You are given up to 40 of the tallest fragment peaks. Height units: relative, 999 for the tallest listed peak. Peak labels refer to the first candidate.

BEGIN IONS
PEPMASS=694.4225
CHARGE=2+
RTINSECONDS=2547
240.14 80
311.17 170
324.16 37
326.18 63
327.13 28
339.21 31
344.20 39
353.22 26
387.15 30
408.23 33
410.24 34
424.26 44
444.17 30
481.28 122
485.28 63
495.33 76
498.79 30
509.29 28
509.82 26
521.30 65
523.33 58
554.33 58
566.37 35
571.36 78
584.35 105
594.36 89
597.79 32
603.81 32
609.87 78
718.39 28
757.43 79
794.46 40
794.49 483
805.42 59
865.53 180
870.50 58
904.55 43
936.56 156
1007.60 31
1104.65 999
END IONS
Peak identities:
- y5, 485.28
- y6, 584.35
- y8, 794.49
- y9, 865.53
- y10, 936.56
- y11, 1007.60
- y12, 1104.65
- b6, 523.33
- b7, 594.36
- y3-NH3, 326.18
- a6, 495.33
- a7, 566.37
- internal PAAA, 311.17
- internal GLPA, 339.21
- internal LPAA, 353.22
- internal PAAAP, 408.23
Interpretation: LGLPAAAPLVAAPAR (prob. 0.99)
Modifications: none
Chemical formula: C64H110N18O16
Share of listed intensity explained: 69%
Source protein: Sensory/regulatory protein RpfC (CCNA_03200, A0A0H3CB06)
Residues: 419-433
Precursor neutral mass: 1386.830 Da

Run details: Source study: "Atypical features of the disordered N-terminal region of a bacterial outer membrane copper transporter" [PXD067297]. The sample under study is from Caulobacter vibrioides NA1000. Sample conditions: strain: NA1000; medium: PYE. Proteolytic enzyme: trypsin. Instrument of acquisition: timsTOF Pro.